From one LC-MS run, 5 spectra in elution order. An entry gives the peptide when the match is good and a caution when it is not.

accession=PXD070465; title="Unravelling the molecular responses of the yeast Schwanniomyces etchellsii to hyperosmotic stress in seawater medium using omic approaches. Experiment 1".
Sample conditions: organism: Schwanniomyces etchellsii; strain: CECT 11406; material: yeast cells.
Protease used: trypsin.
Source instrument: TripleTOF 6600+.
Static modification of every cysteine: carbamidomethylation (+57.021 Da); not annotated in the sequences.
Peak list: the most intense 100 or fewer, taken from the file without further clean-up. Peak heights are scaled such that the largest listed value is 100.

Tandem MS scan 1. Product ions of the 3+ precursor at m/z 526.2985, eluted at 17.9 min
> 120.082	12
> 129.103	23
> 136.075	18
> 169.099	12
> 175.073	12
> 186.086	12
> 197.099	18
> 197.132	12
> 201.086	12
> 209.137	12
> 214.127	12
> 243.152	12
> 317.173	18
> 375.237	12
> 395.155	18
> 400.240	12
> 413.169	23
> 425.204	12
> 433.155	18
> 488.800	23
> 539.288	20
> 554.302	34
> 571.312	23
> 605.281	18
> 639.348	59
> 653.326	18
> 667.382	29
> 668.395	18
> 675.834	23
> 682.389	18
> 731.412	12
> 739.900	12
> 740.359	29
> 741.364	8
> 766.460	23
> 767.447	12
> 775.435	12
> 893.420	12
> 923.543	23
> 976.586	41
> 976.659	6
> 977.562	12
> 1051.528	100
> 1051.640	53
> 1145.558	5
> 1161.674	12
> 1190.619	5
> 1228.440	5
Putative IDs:
#1 VNTTGQPLVIIEHR	90%
Matched peaks: y8^2 = 488.800, y4 = 554.302, y5 = 667.382, y12^2 = 682.389, y6 = 766.460, y8 = 976.586, y10 = 1161.674
Probably co-isolated: SSEETTSLSDYVTR, 3+, precursor 525.58. Ions: b2 = 175.073, y3 = 375.237, b4 = 433.155, y5 = 653.326, y6 = 740.359

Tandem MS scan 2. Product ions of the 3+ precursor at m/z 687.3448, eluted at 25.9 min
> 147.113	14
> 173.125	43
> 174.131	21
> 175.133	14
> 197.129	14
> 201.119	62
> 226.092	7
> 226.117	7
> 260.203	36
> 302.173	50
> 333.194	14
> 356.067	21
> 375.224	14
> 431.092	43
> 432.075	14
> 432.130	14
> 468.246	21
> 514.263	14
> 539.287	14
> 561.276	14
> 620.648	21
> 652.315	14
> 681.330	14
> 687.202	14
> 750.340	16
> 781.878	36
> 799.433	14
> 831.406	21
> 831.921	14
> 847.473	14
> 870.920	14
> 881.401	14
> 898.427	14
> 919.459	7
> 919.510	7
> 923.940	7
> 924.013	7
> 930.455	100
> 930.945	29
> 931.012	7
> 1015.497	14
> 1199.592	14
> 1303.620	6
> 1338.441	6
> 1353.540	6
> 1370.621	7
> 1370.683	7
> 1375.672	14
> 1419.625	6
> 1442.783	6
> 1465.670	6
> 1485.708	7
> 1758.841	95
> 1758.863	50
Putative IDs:
#1 SITPVTSAFEESHIADDLK	90%
Matched peaks: y1 = 147.113, a2 = 173.125, int(PV) = 197.129, b2 = 201.119, b3 = 302.173, y3 = 375.224, y9^2 = 514.263, y11^2 = 652.315, y14^2 = 781.878, y15^2 = 831.406, y16-18^2 = 870.920, y17^2 = 930.455, b10-18 = 1015.497, y11 = 1303.620, y16 = 1758.863

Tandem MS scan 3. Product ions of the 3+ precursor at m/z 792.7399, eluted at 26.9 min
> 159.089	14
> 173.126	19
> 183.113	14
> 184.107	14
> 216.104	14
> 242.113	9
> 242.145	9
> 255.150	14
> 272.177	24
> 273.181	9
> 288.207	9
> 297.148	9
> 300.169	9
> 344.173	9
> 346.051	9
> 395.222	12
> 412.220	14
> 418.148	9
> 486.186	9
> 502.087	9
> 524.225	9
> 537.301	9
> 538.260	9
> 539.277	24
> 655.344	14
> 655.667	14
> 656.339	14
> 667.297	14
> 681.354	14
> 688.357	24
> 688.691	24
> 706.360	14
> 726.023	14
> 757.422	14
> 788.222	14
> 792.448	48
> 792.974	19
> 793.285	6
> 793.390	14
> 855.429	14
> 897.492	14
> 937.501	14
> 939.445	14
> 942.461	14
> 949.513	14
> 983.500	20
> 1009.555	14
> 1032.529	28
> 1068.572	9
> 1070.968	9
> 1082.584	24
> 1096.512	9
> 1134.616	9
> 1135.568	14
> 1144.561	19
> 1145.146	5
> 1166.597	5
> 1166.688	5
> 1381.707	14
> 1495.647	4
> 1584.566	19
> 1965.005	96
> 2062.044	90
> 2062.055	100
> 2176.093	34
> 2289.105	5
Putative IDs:
#1 VTNPPSASAVAGELSSKIEFSER	90%
Matched peaks: a2 = 173.126, b2-18 = 183.113, b4 = 412.220, y4 = 538.260, y5 = 667.297, y16^2 = 855.429, b15 = 1381.707, y19 = 1965.005, y20 = 2062.044, y21 = 2176.093

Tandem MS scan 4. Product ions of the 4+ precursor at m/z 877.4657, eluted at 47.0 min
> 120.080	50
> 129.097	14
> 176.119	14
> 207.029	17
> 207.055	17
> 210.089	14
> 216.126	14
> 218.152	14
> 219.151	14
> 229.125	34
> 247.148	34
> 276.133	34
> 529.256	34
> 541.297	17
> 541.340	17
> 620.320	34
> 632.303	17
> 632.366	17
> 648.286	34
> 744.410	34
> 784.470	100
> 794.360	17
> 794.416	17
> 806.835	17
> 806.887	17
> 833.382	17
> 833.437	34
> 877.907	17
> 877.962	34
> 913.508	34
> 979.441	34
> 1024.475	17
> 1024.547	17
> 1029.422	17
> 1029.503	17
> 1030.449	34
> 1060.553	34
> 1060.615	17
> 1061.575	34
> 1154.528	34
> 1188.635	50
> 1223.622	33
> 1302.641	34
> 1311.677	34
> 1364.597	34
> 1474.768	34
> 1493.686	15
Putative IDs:
#1 IKENIDENTIGIFVILGSTFNGAFEPVEQIAK	60%
#2 something unlisted	40%
Matched peaks: immonium F = 120.080, y2 = 218.152, b9^2 = 529.256, b13^2 = 744.410, y7 = 784.470, y8 = 913.508, y9 = 1060.553, y11 = 1188.635

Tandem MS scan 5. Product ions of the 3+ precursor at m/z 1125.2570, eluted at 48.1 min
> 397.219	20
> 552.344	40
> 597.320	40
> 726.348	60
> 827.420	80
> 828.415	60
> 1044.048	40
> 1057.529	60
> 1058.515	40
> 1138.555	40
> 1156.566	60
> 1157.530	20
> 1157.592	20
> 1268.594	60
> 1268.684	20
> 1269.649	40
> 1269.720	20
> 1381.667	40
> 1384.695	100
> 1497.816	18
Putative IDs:
#1 ISIHNVCEDSLLATPLIIDLVVMTEFFQR	90%
Matched peaks: y4 = 597.320, y5 = 726.348, y6 = 827.420, b19-18^2 = 1044.048, y8 = 1057.529, y9-18 = 1138.555, y9 = 1156.566, b11 = 1268.594, y10 = 1269.649, b12 = 1381.667, y11 = 1384.695